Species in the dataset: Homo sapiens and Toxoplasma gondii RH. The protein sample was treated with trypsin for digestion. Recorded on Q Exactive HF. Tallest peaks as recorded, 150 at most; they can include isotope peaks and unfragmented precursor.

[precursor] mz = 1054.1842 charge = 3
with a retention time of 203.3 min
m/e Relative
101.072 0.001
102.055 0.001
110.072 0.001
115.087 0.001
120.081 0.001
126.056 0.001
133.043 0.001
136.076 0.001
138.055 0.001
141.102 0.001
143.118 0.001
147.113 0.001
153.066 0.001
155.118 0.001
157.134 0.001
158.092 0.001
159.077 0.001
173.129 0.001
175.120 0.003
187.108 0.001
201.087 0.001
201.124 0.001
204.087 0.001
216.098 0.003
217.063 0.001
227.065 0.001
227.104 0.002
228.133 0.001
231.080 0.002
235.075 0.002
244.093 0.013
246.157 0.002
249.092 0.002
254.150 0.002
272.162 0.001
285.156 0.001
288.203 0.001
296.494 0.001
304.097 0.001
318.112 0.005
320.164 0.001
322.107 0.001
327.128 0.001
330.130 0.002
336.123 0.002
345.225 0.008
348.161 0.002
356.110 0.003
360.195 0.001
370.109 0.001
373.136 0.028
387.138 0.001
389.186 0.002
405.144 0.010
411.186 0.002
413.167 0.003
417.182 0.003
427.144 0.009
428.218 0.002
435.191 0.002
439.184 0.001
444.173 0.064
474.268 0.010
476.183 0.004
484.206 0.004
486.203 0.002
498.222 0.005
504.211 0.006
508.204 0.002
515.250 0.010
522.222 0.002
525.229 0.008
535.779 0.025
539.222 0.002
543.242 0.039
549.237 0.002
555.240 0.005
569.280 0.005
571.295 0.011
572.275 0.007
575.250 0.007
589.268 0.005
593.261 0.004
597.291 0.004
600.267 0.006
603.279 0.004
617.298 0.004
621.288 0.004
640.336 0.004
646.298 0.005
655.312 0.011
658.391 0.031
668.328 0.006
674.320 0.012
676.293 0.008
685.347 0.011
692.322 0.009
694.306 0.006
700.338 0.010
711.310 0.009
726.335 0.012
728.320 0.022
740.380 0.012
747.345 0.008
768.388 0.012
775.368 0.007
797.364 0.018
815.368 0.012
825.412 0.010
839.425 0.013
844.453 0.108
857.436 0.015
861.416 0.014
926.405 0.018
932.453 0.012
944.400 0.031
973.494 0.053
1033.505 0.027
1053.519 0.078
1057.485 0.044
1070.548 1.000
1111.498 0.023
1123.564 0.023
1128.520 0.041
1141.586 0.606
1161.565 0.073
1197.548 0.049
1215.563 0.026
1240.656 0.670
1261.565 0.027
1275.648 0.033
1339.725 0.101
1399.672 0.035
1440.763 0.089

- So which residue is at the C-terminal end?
  R (arginine).

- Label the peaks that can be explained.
  y1 +R at 175.120, y2 +A at 246.157, y3 +V at 345.225, y4 +E at 474.268, y6 +AL at 658.391, y8 +GE at 844.453, y9 +E at 973.494, y10 +P at 1070.548, y10++ at 535.779, y11 +A at 1141.586, y11++ at 571.295, y12 +V at 1240.656, y13 +V at 1339.725, y14 +T at 1440.763, b2 +NE at 244.093, b3 +E at 373.136, b4 +A at 444.173, b5 +V at 543.242, b6 +G at 600.267, b7 +Q at 728.320, b9 +SE at 944.400, b10 +L at 1057.485, b11 +A at 1128.520, b14 +SLA at 1399.672, y1-NH3 at 158.092, b2-NH3 at 227.065, b3-NH3 at 356.110, b4-NH3 at 427.144, b5-H2O at 525.229, b11-NH3 at 1111.498, b12-H2O at 1197.548, a2 at 216.098, a5 at 515.250, internal AS at 159.077, internal SL-CO at 173.129, internal EA at 201.087, internal SL at 201.124, internal SM[Oxidation]-H2O at 217.063, internal PE at 227.104, internal AVG at 228.133, internal M[Oxidation]T-H2O at 231.080, internal SM[Oxidation] at 235.075, internal M[Oxidation]T at 249.092, internal LAS-H2O at 254.150, internal LAS at 272.162, internal VGQ at 285.156, internal SSM[Oxidation]-H2O at 304.097, internal SM[Oxidation]T-H2O at 318.112, internal SSM[Oxidation] at 322.107, internal EEA at 330.130, internal SM[Oxidation]T at 336.123, internal M[Oxidation]TV at 348.161, internal PEGE at 413.167, internal SM[Oxidation]TV at 435.191, internal PEGEA at 484.206, internal PEGEAL at 597.291, immonium Q at 101.072, immonium E at 102.055

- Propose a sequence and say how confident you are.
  {"NEEAVGQSELASLASSM[Oxidation]TVVAPEGEALEVAR": 0.99}

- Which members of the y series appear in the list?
  y1, y2, y3, y4, y6, y8, y9, y10, y11, y12, y13 and y14.

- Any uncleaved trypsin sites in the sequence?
  None present.

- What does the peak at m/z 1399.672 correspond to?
  The ion at m/z 1399.672 is b14, corresponding to the first 14 residues (NEEAVGQSELASLA), charge 1+.